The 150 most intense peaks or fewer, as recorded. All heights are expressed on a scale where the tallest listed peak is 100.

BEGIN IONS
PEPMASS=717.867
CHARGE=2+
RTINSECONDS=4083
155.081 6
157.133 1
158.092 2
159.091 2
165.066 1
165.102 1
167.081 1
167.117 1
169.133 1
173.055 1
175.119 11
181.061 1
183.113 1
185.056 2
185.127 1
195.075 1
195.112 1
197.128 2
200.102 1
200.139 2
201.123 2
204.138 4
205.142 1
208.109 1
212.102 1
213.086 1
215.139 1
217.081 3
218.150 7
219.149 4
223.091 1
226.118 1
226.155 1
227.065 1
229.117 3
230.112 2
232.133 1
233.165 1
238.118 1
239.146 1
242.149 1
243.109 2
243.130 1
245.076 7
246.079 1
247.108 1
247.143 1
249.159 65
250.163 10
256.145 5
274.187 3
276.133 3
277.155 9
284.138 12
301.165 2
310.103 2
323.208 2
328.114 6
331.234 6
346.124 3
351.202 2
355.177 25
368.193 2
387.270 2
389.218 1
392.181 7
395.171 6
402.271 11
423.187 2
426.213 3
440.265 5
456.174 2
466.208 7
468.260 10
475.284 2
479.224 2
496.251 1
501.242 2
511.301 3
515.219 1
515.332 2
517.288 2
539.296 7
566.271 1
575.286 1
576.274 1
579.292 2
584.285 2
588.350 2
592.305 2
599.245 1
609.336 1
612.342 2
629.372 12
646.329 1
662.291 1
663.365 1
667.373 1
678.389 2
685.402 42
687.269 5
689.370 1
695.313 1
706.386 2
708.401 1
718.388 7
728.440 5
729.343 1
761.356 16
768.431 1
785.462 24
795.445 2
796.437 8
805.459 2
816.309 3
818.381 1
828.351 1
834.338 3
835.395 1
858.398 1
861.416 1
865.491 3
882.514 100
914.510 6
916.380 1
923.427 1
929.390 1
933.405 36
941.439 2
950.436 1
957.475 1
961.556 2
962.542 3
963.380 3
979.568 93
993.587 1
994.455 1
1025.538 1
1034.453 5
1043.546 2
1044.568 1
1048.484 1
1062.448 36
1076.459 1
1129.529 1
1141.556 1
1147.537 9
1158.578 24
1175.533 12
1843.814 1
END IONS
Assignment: YIDETQPWALAK, 0.99
Modifications: none | Monoisotopic mass: 1433.7191 Da | Share of listed intensity explained: 31% | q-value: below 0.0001 | Precursor neutral mass: 1433.719 Da
Fragment matches:
218.150,y2
331.234,y3
402.271,y4
588.350,y5
685.402,y6
914.510,y8
1043.546,y9
1158.578,y10
277.155,b2
392.181,b3
200.139,y2-H2O
201.123,y2-NH3
796.437,y7-NH3
1025.538,y9-H2O
1141.556,y10-NH3
249.159,a2
328.114,internal DET-H2O
346.124,internal DET
355.177,internal PWA
468.260,internal PWAL
539.296,internal PWALA
159.091,W immonium
250.163,a2 M+1

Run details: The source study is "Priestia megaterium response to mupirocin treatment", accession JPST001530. The sample comes from Priestia megaterium NBRC 15308 = ATCC 14581. The digesting enzyme was trypsin. Acquisition was done on Q Exactive.